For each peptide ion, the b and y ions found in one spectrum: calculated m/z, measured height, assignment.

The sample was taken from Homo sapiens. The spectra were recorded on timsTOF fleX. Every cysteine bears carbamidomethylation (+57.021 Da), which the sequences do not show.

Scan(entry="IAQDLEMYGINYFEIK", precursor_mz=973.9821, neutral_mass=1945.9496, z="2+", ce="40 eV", peakList={260.197: (51, "y2"), 313.187: (71, "b3"), 389.239: (83, "y3"), 428.214: (64, "b4"), 536.308: (78, "y4"), 541.298: (71, "b5"), 670.341: (79, "b6"), 801.381: (47, "b7"), 813.414: (100, "y6"), 926.498: (52, "y7"), 964.444: (92, "b8"), 983.520: (51, "y8"), 1021.466: (53, "b9"), 1134.550: (61, "b10"), 1146.583: (51, "y9"), 1277.623: (89, "y10"), 1406.666: (10, "y11"), 1558.725: (21, "b13")})

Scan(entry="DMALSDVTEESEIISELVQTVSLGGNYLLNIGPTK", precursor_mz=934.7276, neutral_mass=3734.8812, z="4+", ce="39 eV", peakList={247.075: (76, "b2"), 318.112: (100, "b3"), 345.213: (45, "y3"), 371.727: (7, "y7++"), 402.235: (39, "y4"), 431.196: (39, "b4"), 515.319: (12, "y5"), 518.228: (24, "b5"), 629.362: (42, "y6"), 633.255: (38, "b6"), 680.385: (59, "y13++"), 723.901: (5, "y14++"), 732.323: (34, "b7"), 742.446: (73, "y7"), 773.435: (39, "y15++"), 823.959: (28, "y16++"), 833.371: (34, "b8"), 855.530: (50, "y8"), 887.989: (38, "y17++"), 937.523: (28, "y18++"), 962.414: (12, "b9"), 1018.593: (33, "y9"), 1058.586: (33, "y20++"), 1091.456: (32, "b10"), 1102.102: (30, "y21++"), 1132.636: (18, "y10"), 1189.658: (10, "y11"), 1246.679: (21, "y12"), 1307.531: (15, "b12"), 1359.763: (24, "y13"), 1420.615: (18, "b13"), 1446.795: (12, "y14"), 1452.266: (20, "y27++"), 1545.864: (13, "y15")})

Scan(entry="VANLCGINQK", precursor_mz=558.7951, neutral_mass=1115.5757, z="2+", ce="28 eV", peakList={389.214: (40, "y3"), 502.298: (15, "y4"), 559.320: (60, "y5"), 719.350: (100, "y6"), 832.435: (71, "y7"), 842.419: (28, "b8"), 946.477: (40, "y8"), 1017.515: (64, "y9")})

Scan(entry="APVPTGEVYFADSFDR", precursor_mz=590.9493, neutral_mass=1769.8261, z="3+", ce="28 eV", peakList={429.193: (55, "y7++"), 437.214: (16, "y3"), 523.287: (34, "b6"), 524.246: (47, "y4"), 639.273: (100, "y5"), 652.330: (33, "b7"), 710.310: (45, "y6"), 751.398: (78, "b8"), 857.379: (68, "y7"), 914.462: (66, "b9"), 1020.442: (73, "y8"), 1061.530: (21, "b10")})

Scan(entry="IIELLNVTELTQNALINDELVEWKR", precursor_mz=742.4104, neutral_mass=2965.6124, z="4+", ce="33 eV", peakList={582.386: (75, "b5"), 651.346: (70, "y10++"), 707.888: (76, "y11++"), 743.407: (78, "y12++"), 795.497: (84, "b7"), 800.428: (100, "y13++"), 864.457: (77, "y14++"), 914.981: (24, "y15++"), 971.523: (74, "y16++"), 1025.588: (58, "b9"), 1036.045: (84, "y17++"), 1086.568: (56, "y18++"), 1239.719: (32, "b11")})

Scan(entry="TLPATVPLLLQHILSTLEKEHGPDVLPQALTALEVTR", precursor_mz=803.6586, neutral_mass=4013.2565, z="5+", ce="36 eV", peakList={375.235: (50, "y3"), 395.227: (22, "y7++"), 451.769: (27, "y8++"), 504.278: (47, "y4"), 599.843: (100, "y11++"), 617.362: (60, "y5"), 688.399: (48, "y6"), 789.446: (67, "y7"), 902.531: (37, "y8"), 906.566: (24, "b9"), 973.568: (23, "y9"), 1101.626: (12, "y10"), 1198.679: (44, "y11"), 1252.671: (28, "y23++"), 1302.723: (6, "b24++"), 1309.213: (29, "y24++")})

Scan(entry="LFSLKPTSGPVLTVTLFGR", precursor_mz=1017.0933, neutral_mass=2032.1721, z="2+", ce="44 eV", peakList={261.160: (94, "b2"), 348.192: (98, "b3"), 461.276: (100, "b4"), 589.371: (100, "b5"), 787.471: (48, "b7"), 793.457: (69, "y7"), 874.503: (11, "b8"), 906.541: (10, "y8"), 931.525: (30, "b9"), 1102.662: (72, "y10"), 1159.683: (60, "y11"), 1444.816: (67, "y14"), 1654.978: (10, "b16")})

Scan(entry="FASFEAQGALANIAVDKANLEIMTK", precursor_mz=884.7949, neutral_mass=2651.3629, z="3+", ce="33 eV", peakList={306.145: (49, "b3"), 453.213: (94, "b4"), 492.285: (51, "y4"), 524.297: (72, "y9++"), 582.256: (85, "b5"), 631.345: (62, "y11++"), 653.293: (63, "b6"), 780.427: (54, "y14++"), 781.352: (63, "b7"), 815.945: (57, "y15++"), 838.373: (54, "b8"), 872.487: (92, "y16++"), 908.006: (74, "y17++"), 919.492: (46, "y8"), 936.517: (100, "y18++"), 1000.546: (46, "y19++"), 1036.064: (70, "y20++"), 1100.586: (66, "y21++"), 1174.120: (34, "y22++"), 1217.636: (64, "y23++"), 1253.636: (44, "b24++"), 1332.719: (11, "y12")})

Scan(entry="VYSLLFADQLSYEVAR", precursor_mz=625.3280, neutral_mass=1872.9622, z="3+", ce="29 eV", peakList={345.224: (50, "y3"), 350.171: (7, "b3"), 474.267: (45, "y4"), 540.770: (64, "y9++"), 576.339: (40, "b5"), 637.330: (46, "y5"), 649.822: (48, "y11++"), 706.364: (45, "y12++"), 723.408: (32, "b6"), 724.362: (100, "y6"), 794.445: (39, "b7"), 837.446: (49, "y7"), 909.472: (18, "b8"), 965.505: (29, "y8"), 1037.530: (32, "b9"), 1080.532: (53, "y9"), 1151.569: (43, "y10")})

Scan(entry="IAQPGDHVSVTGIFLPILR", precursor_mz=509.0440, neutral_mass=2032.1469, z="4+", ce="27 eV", peakList={498.340: (66, "y4"), 581.796: (100, "b12++"), 611.424: (61, "y5"), 638.338: (83, "b13++"), 758.492: (59, "y6"), 860.991: (71, "y16++"), 905.448: (46, "b9"), 928.598: (63, "y8"), 1162.585: (38, "b12"), 1275.669: (43, "b13")})

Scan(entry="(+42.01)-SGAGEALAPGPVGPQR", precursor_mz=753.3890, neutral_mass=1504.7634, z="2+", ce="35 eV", peakList={315.130: (17, "b4"), 400.230: (14, "y3"), 444.173: (20, "b5"), 457.252: (21, "y4"), 515.210: (14, "b6"), 628.294: (80, "b7"), 653.373: (20, "y6"), 699.331: (47, "b8"), 710.394: (15, "y7"), 796.384: (12, "b9"), 807.447: (100, "y8"), 878.484: (55, "y9"), 991.568: (24, "y10"), 1049.526: (5, "b12"), 1062.605: (29, "y11"), 1319.707: (15, "y14")})

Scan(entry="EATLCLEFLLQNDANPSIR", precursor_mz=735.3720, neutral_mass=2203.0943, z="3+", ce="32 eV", peakList={443.723: (86, "y8++"), 472.288: (41, "y4"), 507.752: (92, "y9++"), 564.294: (88, "y10++"), 586.331: (58, "y5"), 620.836: (54, "y11++"), 657.368: (49, "y6"), 688.333: (56, "b6"), 694.370: (100, "y12++"), 758.891: (41, "y13++"), 772.395: (43, "y7"), 817.376: (77, "b7"), 886.438: (57, "y8"), 895.449: (76, "y15++"), 964.444: (61, "b8"), 1014.496: (55, "y9"), 1077.529: (45, "b9"), 1127.580: (36, "y10"), 1190.613: (9, "b10"), 1432.714: (17, "b12")})